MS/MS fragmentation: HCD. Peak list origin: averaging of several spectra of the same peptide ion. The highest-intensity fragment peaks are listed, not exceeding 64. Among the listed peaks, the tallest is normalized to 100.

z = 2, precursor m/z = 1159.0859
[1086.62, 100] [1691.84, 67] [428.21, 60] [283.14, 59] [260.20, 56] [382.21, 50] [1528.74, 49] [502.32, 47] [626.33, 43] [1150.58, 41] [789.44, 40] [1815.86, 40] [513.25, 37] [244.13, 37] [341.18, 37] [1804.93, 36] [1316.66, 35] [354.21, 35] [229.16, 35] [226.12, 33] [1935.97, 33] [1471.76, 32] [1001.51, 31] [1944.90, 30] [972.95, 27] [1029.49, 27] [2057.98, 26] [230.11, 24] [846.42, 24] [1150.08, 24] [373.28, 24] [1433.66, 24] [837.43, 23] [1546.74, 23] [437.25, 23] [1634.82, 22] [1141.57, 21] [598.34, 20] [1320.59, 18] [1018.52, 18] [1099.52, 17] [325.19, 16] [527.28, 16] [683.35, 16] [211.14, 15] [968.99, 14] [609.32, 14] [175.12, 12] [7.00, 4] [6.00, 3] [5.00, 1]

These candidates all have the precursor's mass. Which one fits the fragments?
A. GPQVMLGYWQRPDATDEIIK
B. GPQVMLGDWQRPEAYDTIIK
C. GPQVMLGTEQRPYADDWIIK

A
Matches (b and y ions) = 23 for A, 16 for B and 18 for C.

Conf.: confident, 99%
Annotation:
  260.20 y2
  373.28 y3
  502.32 y4
  789.44 y7
  1001.51 y9
  1471.76 y12
  1634.82 y13
  1691.84 y14
  1804.93 y15
  1935.97 y16
  283.14 b3
  382.21 b4
  513.25 b5
  626.33 b6
  683.35 b7
  846.42 b8
  1316.66 b11
  1528.74 b13
  1815.86 b16
  1944.90 b17
  972.95 b17²⁺
  2057.98 b18
  1029.49 b18²⁺
  354.21 a4
  598.34 a6
  1150.08 precursor-H2O²⁺
  1150.58 precursor-NH3²⁺
  226.12 internal PQ
  325.19 internal PQV